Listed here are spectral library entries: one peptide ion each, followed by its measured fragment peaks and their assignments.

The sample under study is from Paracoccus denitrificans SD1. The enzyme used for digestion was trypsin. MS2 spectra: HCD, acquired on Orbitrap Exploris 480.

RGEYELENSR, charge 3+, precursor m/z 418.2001
(87.056, 36)[Imm-N] (87.100, 40)
(97.362, 35) (101.071, 79)
(102.055, 1000)[Imm-E] (110.071, 183)
(112.087, 80)[Imm-R-NH3] (120.081, 872)
(129.102, 569) (130.050, 153)
(130.086, 32) (136.076, 643)[Imm-Y]
(147.113, 130) (158.092, 38)[y1-NH3]
(169.134, 31) (175.119, 325)[y1]
(180.102, 141) (197.129, 132)
(215.139, 77)[EL-CO internal] (226.082, 34)
(229.129, 32) (230.077, 32)
(235.603, 49) (237.123, 314)
(239.113, 82) (243.133, 47)[EL internal]
(245.125, 41)[y2-NH3] (261.155, 104)
(262.150, 122)[y2] (265.118, 31)
(298.139, 39) (309.665, 38)[y5^2]
(315.177, 98)[a3] (338.182, 121)
(343.172, 573)[b3] (343.208, 34)
(359.167, 115)[y3-NH3] (362.201, 74)
(376.193, 604)[y3] (386.203, 30)
(437.250, 42) (458.229, 89)
(459.221, 44) (476.249, 139)
(478.239, 195)[a4] (487.226, 235)[y4-H2O]
(488.221, 72)[b4-H2O] (494.275, 37)
(505.237, 958)[y4] (506.233, 885)[b4]
(541.262, 45) (547.280, 220)
(559.271, 131) (575.277, 188)
(607.282, 256)[a5] (617.270, 31)[b5-H2O]
(618.322, 503)[y5] (635.278, 965)[b5]
(686.369, 181) (706.337, 34)
(720.368, 72)[a6] (729.351, 117)[y6-H2O]
(747.364, 33)[y6] (748.365, 113)[b6]
Confidence: almost certain

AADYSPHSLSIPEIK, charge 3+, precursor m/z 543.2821
(115.087, 591)[a2] (120.081, 357)
(129.102, 224)[y1-H2O] (130.086, 116)[y1-NH3]
(136.076, 159)[Imm-Y] (143.081, 368)[b2]
(143.118, 94) (145.097, 403)
(147.113, 250)[y1] (173.092, 444)
(175.119, 189) (201.087, 153)
(201.123, 194) (203.118, 438)
(227.103, 115) (227.175, 89)
(229.117, 94) (232.140, 138)
(235.119, 130) (251.097, 80)
(251.123, 216) (253.116, 244)
(258.108, 105)[b3] (260.196, 268)[y2]
(281.110, 81) (288.119, 916)
(315.203, 444) (319.172, 118)
(331.208, 85) (373.208, 193)
(401.203, 283) (402.247, 188)
(432.257, 161) (458.229, 102)
(473.283, 678) (486.292, 441)[y4]
(496.280, 76) (503.286, 82)[y9-H2O^2]
(512.297, 229)[y9^2] (514.289, 99)
(545.343, 91) (546.345, 125)
(560.821, 312)[y10^2] (572.352, 873)
(604.342, 92)[y11^2] (630.802, 117)
(674.385, 89) (675.384, 159)
(679.330, 293) (685.436, 1000)
(685.869, 86)[y12^2] (686.431, 179)
(714.848, 256) (743.381, 218)[y13^2]
(779.405, 100) (798.520, 204)
(799.499, 98)[y7] (803.425, 115)
(804.428, 450) (886.525, 171)[y8]
(913.546, 543) (937.469, 167)
(982.459, 102) (1120.641, 77)[y10]
Confidence: almost certain

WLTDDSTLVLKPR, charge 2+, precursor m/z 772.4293
(127.070, 50) (129.103, 41)
(130.065, 68) (136.076, 75)
(159.092, 165)[Imm-W] (173.055, 35)
(175.119, 125)[y1] (186.088, 59)
(187.108, 39) (187.144, 119)[LT-CO internal]
(190.082, 51) (200.143, 69)
(211.107, 37) (215.103, 193)
(215.138, 119)[LT internal] (228.134, 118)
(231.109, 232) (255.149, 161)
(271.140, 80) (272.124, 51)
(272.174, 638)[y2] (283.103, 33)
(283.144, 40) (286.176, 106)
(289.151, 192) (300.170, 187)[b2]
(301.114, 192) (327.129, 64)
(372.187, 37) (382.171, 32)
(385.255, 174) (400.185, 103)
(400.266, 133)[y3] (401.217, 42)[b3]
(440.213, 33) (456.293, 108)
(513.350, 131)[y4] (572.313, 167)
(603.362, 113) (612.419, 117)[y5]
(622.845, 173)[y11^2] (679.387, 67)[y12^2]
(704.409, 186) (725.499, 75)[y6]
(754.914, 37) (763.424, 79)[precursor-H2O^2]
(763.916, 161)[precursor-NH3^2] (817.494, 107)
(826.552, 69)[y7] (867.531, 113)
(909.446, 53) (913.582, 117)[y8]
(932.526, 63) (1022.526, 57)
(1028.610, 109)[y9] (1046.568, 64)
(1126.606, 40)[y10-NH3] (1143.619, 1000)
(1185.583, 49) (1226.668, 37)[y11-H2O]
(1244.685, 592)[y11] (1316.634, 85)
(1328.675, 32) (1357.774, 70)[y12]
Confidence: almost certain

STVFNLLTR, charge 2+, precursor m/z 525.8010
(73.085, 17) (74.061, 44)[Imm-T]
(84.045, 28) (84.081, 39)
(84.828, 46) (86.097, 337)[Imm-L/I]
(95.835, 16) (97.364, 31)
(98.060, 34) (102.055, 29)
(104.053, 34) (110.072, 103)
(116.071, 191) (120.081, 298)[Imm-F]
(129.102, 50) (130.086, 15)
(136.076, 64) (143.082, 170)
(143.118, 36) (147.113, 35)
(157.133, 28) (158.093, 16)[y1-NH3]
(161.079, 15) (161.092, 271)[a2]
(171.076, 167)[b2-H2O] (173.128, 98)[TV-CO internal]
(175.119, 151)[y1] (183.113, 27)[TV-H2O internal]
(183.149, 103) (189.087, 343)[b2]
(201.123, 58)[TV internal] (211.144, 68)
(219.149, 158)[VF-CO internal] (223.155, 17)
(225.124, 26) (228.134, 15)[NL internal]
(228.171, 148) (242.149, 51)
(247.142, 52)[VF internal] (251.150, 42)
(262.118, 44)[FN internal] (270.145, 353)[b3-H2O]
(276.167, 123)[y2] (288.156, 55)[b3]
(361.187, 46)[VFN internal] (372.224, 14)[y3-NH3]
(375.202, 42)[FNL internal] (382.227, 15)[y6^2]
(389.251, 173)[y3] (424.229, 15)
(458.742, 33) (467.748, 48)
(502.336, 116)[y4] (515.285, 38)
(599.350, 31)[y5-NH3] (616.378, 547)[y5]
(705.376, 41) (746.418, 33)[y6-NH3]
(763.446, 1000)[y6] (774.402, 39)
(804.442, 36) (822.451, 34)
(845.428, 15) (862.514, 426)[y7]
Confidence: almost certain